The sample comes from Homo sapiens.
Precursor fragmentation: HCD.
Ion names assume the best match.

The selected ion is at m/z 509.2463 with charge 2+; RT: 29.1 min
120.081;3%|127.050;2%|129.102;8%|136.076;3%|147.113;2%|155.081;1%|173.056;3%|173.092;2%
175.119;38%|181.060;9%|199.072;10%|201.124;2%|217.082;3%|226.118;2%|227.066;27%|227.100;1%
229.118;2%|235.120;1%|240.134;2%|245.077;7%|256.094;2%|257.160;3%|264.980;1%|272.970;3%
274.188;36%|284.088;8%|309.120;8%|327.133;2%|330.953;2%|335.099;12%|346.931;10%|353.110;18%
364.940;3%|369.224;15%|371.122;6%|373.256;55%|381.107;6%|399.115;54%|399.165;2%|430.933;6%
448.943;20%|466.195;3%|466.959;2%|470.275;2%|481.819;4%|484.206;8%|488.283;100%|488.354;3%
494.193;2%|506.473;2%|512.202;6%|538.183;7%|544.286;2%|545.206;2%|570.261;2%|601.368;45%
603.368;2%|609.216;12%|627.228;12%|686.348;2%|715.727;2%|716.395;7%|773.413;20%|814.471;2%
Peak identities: 173.056 -> int(DG); 175.119 -> y1; 201.124 -> int(DL-CO); 217.082 -> a2; 227.066 -> b2-H2O; 229.118 -> int(DL); 245.077 -> b2; 257.160 -> y2-NH3; 274.188 -> y2; 284.088 -> b3-H2O; 373.256 -> y3; 399.115 -> b4-H2O; 470.275 -> y4-H2O; 488.283 -> y4; 512.202 -> b5-H2O; 601.368 -> y5; 627.228 -> b6-H2O; 716.395 -> y6; 773.413 -> y7
Best match: EDGDLDVVR (confident)
Molecular formula: C41H68N12O18
Monoisotopic mass: 1016.4775 Da
Error: +0.6 ppm
Species: Homo sapiens
Precursor neutral mass: 1016.478 Da
Order taken from the database: E1-D2